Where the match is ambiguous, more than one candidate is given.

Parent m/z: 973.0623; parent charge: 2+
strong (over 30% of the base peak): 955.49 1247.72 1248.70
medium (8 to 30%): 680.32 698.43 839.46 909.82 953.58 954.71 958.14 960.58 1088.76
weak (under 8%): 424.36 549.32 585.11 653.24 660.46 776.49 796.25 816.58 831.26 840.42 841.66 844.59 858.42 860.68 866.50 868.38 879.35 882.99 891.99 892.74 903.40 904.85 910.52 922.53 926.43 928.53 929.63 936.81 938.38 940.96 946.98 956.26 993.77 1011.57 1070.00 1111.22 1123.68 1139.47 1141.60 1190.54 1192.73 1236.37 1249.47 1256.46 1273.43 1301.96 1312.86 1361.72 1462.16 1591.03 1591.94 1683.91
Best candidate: ALGIETIPVLVGPFSYLR (90%)
Molecular formula: C93H149N21O24 | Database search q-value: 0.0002 | Source protein: 5-methyltetrahydropteroyltriglutamate--homocysteine S-methyltransferase (KP509_12G086700, A0A8T2TNS2) | Protein's organism: Ceratopteris richardii | Stretches of unproven order: A1-I4, E5-I7, P8-L10, G12-R18
Labelled peaks:
ion	m/z
y7	839.46
y8	938.38
y11	1247.72
y14	1591.03
b7	698.43
b7-H2O	680.32
b11-H2O	1088.76
y7 iso1	840.42
y11 iso1	1248.70
y14 iso1	1591.94

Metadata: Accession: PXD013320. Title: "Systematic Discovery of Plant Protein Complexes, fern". The specimen is from Ceratopteris richardii. Recorded for this sample: run type: fraction series; material: frond extract; extract: native extract, size exclusion chromatography. Proteolysis: trypsin. Measured on Orbitrap Fusion. Fragment masses are of low resolution, good to about 0.5 m/z.